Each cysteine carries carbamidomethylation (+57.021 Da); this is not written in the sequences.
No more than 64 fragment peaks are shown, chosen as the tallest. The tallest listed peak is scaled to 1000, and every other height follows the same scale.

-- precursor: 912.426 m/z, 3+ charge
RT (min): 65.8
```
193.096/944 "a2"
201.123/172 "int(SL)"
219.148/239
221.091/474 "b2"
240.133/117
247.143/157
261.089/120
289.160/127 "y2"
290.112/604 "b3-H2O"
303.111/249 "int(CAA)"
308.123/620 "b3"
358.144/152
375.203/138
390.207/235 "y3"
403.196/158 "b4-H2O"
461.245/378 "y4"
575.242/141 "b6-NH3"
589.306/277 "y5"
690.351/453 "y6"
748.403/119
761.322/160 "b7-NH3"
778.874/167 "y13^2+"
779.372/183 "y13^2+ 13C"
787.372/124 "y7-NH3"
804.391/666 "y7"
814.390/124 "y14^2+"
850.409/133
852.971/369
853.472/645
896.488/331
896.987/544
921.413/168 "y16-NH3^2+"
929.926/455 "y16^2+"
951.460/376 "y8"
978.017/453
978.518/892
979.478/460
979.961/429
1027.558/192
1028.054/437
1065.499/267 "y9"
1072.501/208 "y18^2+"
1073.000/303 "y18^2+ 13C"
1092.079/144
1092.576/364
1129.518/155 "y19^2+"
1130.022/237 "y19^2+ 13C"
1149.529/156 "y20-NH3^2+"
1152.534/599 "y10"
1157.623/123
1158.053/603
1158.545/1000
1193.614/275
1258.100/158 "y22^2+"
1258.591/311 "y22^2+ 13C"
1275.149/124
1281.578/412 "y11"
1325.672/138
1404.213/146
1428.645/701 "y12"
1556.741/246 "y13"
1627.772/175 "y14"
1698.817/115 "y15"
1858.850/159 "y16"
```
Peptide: GYSLGNWVCAAKFESNFNTQATNR
Confidence: 0.99
PTMs: only the fixed ones; Elemental formula: C119H175N35O38S; Calculated mass: 2734.2558 Da; Cleavages seen: 19 of 23; Source protein: Lysozyme C (LYZ, P00698); Organism: Gallus gallus; Order taken from the database: G1-Y2, L4-G5, W7-V8, N23-R24

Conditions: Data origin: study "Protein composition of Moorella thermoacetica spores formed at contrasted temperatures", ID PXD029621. Sample origin: Moorella thermoacetica ATCC 39073. Sample conditions: strain: ATCC 39073; material: spores; treatment: sporulation at 55 °C; medium: meat liver agar; extract: total spore protein extract. enzyme=trypsin. Run on Exactive Plus, fragmented with HCD.